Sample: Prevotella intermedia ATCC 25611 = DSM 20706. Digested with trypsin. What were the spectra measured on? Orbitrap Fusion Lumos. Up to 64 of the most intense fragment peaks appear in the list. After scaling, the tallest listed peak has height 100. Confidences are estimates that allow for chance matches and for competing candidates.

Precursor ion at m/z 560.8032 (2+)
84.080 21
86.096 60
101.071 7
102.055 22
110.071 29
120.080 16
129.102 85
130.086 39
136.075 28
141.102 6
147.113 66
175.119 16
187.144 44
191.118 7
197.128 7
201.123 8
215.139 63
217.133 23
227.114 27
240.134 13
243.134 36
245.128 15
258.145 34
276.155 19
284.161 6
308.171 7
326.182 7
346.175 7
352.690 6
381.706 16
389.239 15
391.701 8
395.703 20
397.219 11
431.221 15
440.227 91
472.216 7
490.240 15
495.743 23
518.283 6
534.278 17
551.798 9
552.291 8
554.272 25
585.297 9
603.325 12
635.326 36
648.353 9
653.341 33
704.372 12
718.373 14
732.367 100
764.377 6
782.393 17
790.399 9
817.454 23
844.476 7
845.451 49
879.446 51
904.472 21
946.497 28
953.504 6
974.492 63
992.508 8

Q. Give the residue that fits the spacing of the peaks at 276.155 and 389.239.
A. The spacing comes out at 113.084. That corresponds to leucine or isoleucine (L/I), residue mass 113.084.

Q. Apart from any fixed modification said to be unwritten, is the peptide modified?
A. Negative.

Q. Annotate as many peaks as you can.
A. y1 +K (147.11), y2 +E (276.16), y3 +L (389.24), y4 +E (518.28), b4 (490.24), b5 +I (603.33), b6 +E (732.37), b7 +L (845.45), b8 +E (974.49), y1-H2O (129.10), y1-NH3 (130.09), y2-H2O (258.15), a2 (191.12), a6 (704.37), a7 (817.45), a8 (946.50), p-H2O++ (551.80), p-NH3++ (552.29), imm. K-NH3 (84.08), imm. L/I (86.10), imm. E (102.06), imm. F (120.08)

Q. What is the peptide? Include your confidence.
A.
- AFRDIELEK (prob. 0.99)